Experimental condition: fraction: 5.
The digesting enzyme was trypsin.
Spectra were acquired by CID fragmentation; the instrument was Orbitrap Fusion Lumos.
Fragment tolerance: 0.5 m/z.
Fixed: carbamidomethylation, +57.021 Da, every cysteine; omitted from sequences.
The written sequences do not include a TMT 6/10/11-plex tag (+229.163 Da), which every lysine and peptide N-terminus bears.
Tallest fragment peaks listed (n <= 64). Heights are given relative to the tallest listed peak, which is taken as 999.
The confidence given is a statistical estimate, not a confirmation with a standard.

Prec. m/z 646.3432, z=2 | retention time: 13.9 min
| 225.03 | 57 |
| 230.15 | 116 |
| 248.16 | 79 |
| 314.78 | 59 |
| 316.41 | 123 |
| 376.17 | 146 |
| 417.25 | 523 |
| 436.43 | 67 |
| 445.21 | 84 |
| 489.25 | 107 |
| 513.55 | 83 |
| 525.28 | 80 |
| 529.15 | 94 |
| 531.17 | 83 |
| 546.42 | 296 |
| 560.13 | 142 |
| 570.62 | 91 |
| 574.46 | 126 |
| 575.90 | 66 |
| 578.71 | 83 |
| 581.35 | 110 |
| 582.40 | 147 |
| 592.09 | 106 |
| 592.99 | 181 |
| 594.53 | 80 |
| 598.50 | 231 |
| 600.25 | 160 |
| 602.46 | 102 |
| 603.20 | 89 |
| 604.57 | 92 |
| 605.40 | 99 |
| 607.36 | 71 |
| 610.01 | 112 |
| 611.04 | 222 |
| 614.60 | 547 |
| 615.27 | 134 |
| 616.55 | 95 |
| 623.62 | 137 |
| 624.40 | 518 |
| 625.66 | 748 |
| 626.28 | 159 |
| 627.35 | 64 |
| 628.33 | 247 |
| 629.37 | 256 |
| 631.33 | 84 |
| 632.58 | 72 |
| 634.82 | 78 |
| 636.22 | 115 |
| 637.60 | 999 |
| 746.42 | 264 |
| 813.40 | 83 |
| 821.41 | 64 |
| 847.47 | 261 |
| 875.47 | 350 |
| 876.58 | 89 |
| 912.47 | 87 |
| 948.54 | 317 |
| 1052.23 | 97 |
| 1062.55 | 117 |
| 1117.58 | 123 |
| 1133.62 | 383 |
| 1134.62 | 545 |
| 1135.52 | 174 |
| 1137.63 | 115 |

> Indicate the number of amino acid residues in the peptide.
9 residues.

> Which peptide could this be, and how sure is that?
NTTVTEQNR 0.99

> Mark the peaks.
mz,ion
417.25,y3
847.47,y7
948.54,y8
445.21,b2
875.47,b6
1117.58,b8
629.37,y5-18
628.33,b4-17
546.42,b3 or y4
746.42,y6 or b5
637.60,prec-18^2
876.58,b6 M+1

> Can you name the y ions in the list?
y3, y7 and y8.